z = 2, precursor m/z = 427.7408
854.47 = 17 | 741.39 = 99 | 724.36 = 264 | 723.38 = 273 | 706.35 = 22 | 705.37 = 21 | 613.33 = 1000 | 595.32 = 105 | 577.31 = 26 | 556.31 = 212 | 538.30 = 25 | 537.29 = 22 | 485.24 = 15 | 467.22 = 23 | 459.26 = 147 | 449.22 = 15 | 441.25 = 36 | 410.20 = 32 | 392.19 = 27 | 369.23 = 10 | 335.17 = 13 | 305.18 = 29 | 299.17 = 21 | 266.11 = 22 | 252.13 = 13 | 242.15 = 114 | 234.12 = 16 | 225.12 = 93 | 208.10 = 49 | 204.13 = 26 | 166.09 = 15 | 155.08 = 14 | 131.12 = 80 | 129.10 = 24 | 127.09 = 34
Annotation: 127.09 = int. GP-CO; 129.10 = y1-H2O; 155.08 = int. GP; 204.13 = y2; 225.12 = b2-NH3; 242.15 = b2; 252.13 = int. GPP; 299.17 = b3; 305.18 = y3; 410.20 = int. PPGTG; 441.25 = y5-H2O; 459.26 = y5; 538.30 = y6-H2O; 556.31 = y6; 595.32 = y7-H2O; 613.33 = y7; 723.38 = y8-H2O; 724.36 = y8-NH3; 741.39 = y8; 854.47 = precursor
Best hit: IQGPPGTGK
Match probability: 99%
Not ruled out: n/a
Molecular formula: C37H63N11O12 | Calculated monoisotopic mass: 853.4658 Da | Backbone bonds with an ion: 6 of 8 | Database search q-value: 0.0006 | Order not fixed by the main ion series: P5-G6, G8-K9

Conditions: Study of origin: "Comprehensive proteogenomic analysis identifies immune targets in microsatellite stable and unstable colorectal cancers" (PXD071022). The sample is from Homo sapiens. The sample: material: primary tumor tissue (colon); clinical group: gastrointestinal stromal tumor; extract: HLA class I peptides (W6/32 immunoprecipitation). Protease digestion: not performed. Source instrument: Orbitrap Ascend.